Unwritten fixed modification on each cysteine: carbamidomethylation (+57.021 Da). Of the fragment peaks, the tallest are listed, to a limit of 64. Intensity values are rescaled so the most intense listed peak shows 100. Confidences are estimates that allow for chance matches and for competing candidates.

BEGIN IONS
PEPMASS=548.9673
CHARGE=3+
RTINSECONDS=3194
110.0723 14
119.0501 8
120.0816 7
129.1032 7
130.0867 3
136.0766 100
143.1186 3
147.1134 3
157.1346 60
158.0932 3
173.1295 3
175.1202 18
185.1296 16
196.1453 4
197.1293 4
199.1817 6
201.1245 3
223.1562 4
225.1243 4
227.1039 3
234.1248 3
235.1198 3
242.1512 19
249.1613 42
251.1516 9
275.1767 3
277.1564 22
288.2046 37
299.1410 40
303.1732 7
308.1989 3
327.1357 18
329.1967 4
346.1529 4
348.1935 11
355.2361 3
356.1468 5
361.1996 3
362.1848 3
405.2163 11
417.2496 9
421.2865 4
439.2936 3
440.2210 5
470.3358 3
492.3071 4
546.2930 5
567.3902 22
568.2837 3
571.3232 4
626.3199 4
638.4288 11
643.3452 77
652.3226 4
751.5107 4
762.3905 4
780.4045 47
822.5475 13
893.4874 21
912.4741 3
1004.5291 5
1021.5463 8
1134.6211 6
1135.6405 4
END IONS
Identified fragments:
110.0723: imm. H
136.0766: imm. Y
157.1346: a2
158.0932: y1-NH3
175.1202: y1
185.1296: b2
223.1562: int. IH-CO
227.1039: int. PQ(deam)
235.1198: int. HP
242.1512: int. LQ
249.1613: int. LY-CO
251.1516: int. IH
277.1564: int. LY
288.2046: y2
299.1410: int. YY-CO
327.1357: int. YY
348.1935: b3
355.2361: int. LQI
356.1468: int. PQ(deam)E
405.2163: int. YLQ
417.2496: y3
440.2210: int. LYY
546.2930: y4
568.2837: int. YYLQ
626.3199: y5-NH3
643.3452: y5
762.3905: y6-H2O
780.4045: y6
893.4874: y7
1004.5291: y8-NH3
1021.5463: y8
Sequences that fit: {"ALYYLQIHPQ(deam)ELR": "near certain, 99%"}
Mods: deamidation on Q10
Bond coverage: 10 of 12
Organism: Homo sapiens
Order not shown by the fragments: A1-L2, Y4-L5

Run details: Organism(s): Homo sapiens. Proteolysis: trypsin. The method of fragmentation was HCD.